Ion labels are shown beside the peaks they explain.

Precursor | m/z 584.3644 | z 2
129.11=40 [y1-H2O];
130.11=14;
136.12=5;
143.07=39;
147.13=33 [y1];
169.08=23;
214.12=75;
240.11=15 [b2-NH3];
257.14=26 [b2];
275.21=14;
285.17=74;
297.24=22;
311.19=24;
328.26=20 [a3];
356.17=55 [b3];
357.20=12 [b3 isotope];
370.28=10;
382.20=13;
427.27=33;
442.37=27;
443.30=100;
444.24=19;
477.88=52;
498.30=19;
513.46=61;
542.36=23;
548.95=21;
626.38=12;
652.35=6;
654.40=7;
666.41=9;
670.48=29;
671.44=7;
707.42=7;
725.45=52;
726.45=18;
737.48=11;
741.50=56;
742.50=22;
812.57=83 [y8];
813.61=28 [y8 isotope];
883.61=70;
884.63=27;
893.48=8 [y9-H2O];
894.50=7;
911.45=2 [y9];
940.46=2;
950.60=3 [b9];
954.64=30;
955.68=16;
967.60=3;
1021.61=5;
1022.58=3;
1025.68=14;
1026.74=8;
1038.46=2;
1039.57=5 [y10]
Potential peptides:
* KKVHSVSALAK (prob. 90%)
Chemical formula: C52H94N16O14
Precursor mass error: +0.6 ppm
Cleavages seen: 5 of 10
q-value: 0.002
Source protein: Ubiquitin-conjugating enzyme E2 variant 3 (UEVLD, Q8IX04)
Precursor neutral mass: 1166.714 Da

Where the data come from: The sample was obtained from Homo sapiens. The sample: strain: HEK293T; material: cells; extract: GFP-Trap immunoprecipitate, on-bead tryptic digest. Cleaved with trypsin. Data were collected with HCD fragmentation on Orbitrap Fusion. Fragment tolerance: 0.5 m/z.